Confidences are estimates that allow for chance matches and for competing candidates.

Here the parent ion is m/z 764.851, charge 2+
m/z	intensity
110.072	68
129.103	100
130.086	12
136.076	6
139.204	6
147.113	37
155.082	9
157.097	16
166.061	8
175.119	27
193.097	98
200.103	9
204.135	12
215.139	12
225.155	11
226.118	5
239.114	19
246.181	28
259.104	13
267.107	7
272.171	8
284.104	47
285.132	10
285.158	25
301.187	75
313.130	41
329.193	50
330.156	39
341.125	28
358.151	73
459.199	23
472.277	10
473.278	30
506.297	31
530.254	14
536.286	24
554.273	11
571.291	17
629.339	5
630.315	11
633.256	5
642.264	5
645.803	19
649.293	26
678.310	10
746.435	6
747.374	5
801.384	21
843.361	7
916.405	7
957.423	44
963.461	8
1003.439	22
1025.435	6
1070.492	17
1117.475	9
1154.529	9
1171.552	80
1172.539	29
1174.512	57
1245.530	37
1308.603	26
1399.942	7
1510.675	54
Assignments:
147.113	y(1)
246.181	y(2)
649.293	y(5)
957.423	y(8)
1070.492	y(9)
1171.552	y(10)
358.151	b(2)
459.199	b(3)
642.264	b(10)++
129.103	y(1)-H2O
130.086	y(1)-NH3
1154.529	y(10)-NH3
554.273	b(4)-H2O
633.256	b(10)-H2O++
330.156	a(2)
285.158	internal ING
110.072	imm(H)
136.076	imm(Y)
Potential peptides:
1. YH[+57.0215]TINGHNC[+57.0215]EVK (0.50)
2. [+57.0215]-YHTINGHNC[+57.0215]EVK (0.30)
Too few site-determining ions to place the modification firmly.

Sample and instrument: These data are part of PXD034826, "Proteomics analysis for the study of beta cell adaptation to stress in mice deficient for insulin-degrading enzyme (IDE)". The analysed material came from Mus musculus. Experimental condition: strain: NOD; material: pancreatic islets. Proteolysis: trypsin. Data acquired on timsTOF. Charge deconvolution was applied to those fragments whose charge was readable.